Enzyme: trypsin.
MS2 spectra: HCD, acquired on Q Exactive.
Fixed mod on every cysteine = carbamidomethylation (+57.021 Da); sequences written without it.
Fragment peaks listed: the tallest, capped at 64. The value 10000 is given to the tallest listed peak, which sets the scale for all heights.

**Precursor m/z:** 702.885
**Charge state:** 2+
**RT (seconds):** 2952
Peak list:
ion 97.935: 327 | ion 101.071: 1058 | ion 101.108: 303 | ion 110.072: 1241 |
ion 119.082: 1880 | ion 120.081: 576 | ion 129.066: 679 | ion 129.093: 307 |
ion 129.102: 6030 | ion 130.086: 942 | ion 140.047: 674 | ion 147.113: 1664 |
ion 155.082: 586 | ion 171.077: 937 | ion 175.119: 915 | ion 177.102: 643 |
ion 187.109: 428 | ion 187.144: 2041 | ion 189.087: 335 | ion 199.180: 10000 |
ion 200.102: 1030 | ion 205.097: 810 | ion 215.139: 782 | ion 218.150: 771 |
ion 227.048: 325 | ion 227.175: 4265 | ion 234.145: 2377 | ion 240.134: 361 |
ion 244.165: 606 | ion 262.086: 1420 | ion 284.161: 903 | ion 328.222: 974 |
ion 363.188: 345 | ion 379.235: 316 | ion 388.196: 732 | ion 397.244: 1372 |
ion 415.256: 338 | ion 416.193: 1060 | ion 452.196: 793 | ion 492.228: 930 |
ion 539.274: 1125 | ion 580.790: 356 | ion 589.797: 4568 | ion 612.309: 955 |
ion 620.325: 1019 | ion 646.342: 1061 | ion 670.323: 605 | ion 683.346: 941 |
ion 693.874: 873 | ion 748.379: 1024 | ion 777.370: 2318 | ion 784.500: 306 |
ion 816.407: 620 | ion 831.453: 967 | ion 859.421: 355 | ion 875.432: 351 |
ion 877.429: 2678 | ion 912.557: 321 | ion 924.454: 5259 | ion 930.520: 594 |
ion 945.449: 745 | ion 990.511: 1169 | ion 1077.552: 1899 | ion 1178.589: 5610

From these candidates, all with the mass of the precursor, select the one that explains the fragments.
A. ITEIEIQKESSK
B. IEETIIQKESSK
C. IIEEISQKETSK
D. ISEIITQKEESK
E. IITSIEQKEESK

Answer E: IITSIEQKEESK.

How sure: very high, 99%
Peak annotations: immonium Q (101.071); immonium K (101.108); y1-H2O (129.102); y1-NH3 (130.086); y1 (147.113); int TS-H2O (171.077); int IT-CO (187.144); int TS (189.087); a2 (199.180); int IT (215.139); b2 (227.175); y2 (234.145); b3 (328.222); y3 (363.188); b4-H2O (397.244); b4 (415.256); y4 (492.228); y9++ (539.274); y10-H2O++ (580.790); y10++ (589.797); y5 (620.325); y11++ (646.342); p-H2O++ (693.874); y6 (748.379); y7-H2O (859.421); y7 (877.429); y8 (990.511); y9 (1077.552); y10 (1178.589)